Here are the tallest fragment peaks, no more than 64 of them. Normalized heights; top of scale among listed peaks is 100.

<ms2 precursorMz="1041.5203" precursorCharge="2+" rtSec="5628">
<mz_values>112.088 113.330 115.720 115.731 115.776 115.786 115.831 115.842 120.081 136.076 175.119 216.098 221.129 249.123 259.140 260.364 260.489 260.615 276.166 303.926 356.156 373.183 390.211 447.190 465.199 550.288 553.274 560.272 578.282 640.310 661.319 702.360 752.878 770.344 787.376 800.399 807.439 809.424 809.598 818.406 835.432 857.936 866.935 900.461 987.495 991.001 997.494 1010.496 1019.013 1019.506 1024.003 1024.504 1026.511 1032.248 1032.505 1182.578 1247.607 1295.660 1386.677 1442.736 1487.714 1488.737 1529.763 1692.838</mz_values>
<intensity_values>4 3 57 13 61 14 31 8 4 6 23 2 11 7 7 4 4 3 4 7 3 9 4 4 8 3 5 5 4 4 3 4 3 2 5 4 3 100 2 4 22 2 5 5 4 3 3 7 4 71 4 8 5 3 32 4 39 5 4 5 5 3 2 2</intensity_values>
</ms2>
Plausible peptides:
#1 TFTDLTRPYSIFSYNTR - 0.99
Molecular formula: C95H140N24O29 | Precursor error: +2.0 ppm | Matched intensity: 54% | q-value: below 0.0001 | Protein: Pentraxin family member (Mptx1, A0A0R4J077) | Observed mass: 2081.026 Da
Assigned peaks:
175.119 → y1 +R
276.166 → y2 +T
390.211 → y3 +N
553.274 → y4 +Y
640.310 → y5 +S
787.376 → y6 +F
900.461 → y7 +I
987.495 → y8 +S
1247.607 → y10 +PY
702.360 → y11 2+ +R
752.878 → y12 2+ +T
809.424 → y13 2+ +L
866.935 → y14 2+ +D
991.001 → y16 2+ +FT
249.123 → b2 +TF
465.199 → b4 +TD
578.282 → b5 +L
835.432 → b7 +TR
1182.578 → b10 +PYS
1295.660 → b11 +I
1442.736 → b12 +F
1529.763 → b13 +S
1692.838 → b14 +Y
259.140 → y2-NH3
373.183 → y3-NH3
770.344 → y6-NH3
1386.677 → y11-NH3
1487.714 → y12-NH3
857.936 → y14-H2O 2+
447.190 → b4-H2O
560.272 → b5-H2O
661.319 → b6-H2O
818.406 → b7-NH3
221.129 → a2
550.288 → a5
807.439 → a7
1032.505 → precursor-H2O 2+
216.098 → internal-NT
112.088 → R-NH3 immonium
120.081 → F immonium
136.076 → Y immonium

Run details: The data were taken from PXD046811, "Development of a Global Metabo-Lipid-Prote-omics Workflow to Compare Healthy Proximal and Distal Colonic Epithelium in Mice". Sampled organism(s): Mus musculus. Sample details: genotype: wild type; health: healthy. Proteolysis: trypsin. The instrument was Q Exactive HF-X, and the fragmentation method was HCD.